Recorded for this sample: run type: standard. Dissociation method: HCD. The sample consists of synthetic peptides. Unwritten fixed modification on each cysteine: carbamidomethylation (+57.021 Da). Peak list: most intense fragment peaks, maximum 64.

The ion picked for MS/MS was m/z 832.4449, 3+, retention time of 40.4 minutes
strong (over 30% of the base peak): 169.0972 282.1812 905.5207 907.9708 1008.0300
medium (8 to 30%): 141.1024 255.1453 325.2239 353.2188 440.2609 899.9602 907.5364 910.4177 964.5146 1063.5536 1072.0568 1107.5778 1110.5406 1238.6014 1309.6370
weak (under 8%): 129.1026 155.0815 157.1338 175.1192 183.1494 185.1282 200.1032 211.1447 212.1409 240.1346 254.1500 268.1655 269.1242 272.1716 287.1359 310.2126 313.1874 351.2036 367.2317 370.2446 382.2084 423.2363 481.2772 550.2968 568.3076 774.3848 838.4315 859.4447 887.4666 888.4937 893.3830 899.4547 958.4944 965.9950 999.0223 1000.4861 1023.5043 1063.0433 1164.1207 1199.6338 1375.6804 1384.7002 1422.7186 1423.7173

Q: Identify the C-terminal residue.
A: Arginine, i.e. R.

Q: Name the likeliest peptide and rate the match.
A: PALAQSLPGIGCGPRDPPASLPAPR
ID confidence: almost certain, 99%
Also possible: none close

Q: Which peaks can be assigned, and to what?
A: y(1) +R 175.1192, y(2) +P 272.1716, y(4) +PA 440.2609, y(9) 905.5207, y(15) 2+ 774.3848, y(17) 2+ +GI 859.4447, y(18) 2+ +P 907.9708, y(19) 2+ +L 964.5146, y(20) 2+ +S 1008.0300, y(21) 2+ +Q 1072.0568, y(22) 2+ +A 1107.5778, y(23) 2+ +L 1164.1207, y(24) 2+ +A 1199.6338, b(2) +PA 169.0972, b(3) +L 282.1812, b(4) +A 353.2188, b(5) +Q 481.2772, b(6) +S 568.3076, y(2)-NH3 255.1453, y(4)-NH3 423.2363, y(9)-NH3 888.4937, y(18)-NH3 2+ 899.4547, y(20)-H2O 2+ 999.0223, y(21)-H2O 2+ 1063.0433, y(21)-NH3 2+ 1063.5536, b(6)-H2O 550.2968, a(2) 141.1024, a(4) 325.2239, int PG 155.0815, int AL-CO 157.1338, int LP-CO 183.1494, int AL 185.1282, int AQ 200.1032, int LP 211.1447, int LPG 268.1655, int AQS-H2O 269.1242, int AQS 287.1359, int LAQ 313.1874, y(18)-NH3 2+ M+1 899.9602

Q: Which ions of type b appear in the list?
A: b2, b3, b4, b5 and b6.